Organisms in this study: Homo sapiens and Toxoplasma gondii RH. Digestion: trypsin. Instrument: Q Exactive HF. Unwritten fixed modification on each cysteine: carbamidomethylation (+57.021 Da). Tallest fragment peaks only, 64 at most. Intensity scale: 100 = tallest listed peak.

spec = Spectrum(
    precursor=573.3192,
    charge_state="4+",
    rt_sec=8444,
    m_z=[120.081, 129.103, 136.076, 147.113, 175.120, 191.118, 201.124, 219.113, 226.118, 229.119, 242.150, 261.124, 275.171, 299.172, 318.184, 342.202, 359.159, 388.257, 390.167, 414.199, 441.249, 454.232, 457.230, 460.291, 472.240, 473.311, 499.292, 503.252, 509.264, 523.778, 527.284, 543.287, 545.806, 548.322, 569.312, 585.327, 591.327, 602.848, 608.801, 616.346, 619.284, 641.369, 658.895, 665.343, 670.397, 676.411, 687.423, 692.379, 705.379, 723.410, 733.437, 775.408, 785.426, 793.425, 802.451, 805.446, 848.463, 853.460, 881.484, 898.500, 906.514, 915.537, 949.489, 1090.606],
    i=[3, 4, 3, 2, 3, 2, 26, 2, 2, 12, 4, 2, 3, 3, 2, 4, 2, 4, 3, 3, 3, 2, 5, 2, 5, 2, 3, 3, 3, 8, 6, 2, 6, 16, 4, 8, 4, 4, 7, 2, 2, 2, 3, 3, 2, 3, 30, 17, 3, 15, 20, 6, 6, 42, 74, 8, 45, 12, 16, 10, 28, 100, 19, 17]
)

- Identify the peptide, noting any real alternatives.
  DKDLLPYEIINKDGKPYIR
Conf.: 99%

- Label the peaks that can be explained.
  136.076: immonium Y | 175.120: y1 | 226.118: b2-H2O | 342.202: internal DLL | 359.159: b3 | 390.167: internal PYE | 454.232: b4-H2O | 472.240: b4 | 503.252: internal LPYE | 545.806: y9++ | 548.322: y4 | 569.312: y14+++ | 585.327: b5 | 658.895: y11++ | 665.343: b6-NH3 | 676.411: y5 | 723.410: y12++ | 733.437: y6 | 848.463: y7 | 853.460: y14++ | 1090.606: y9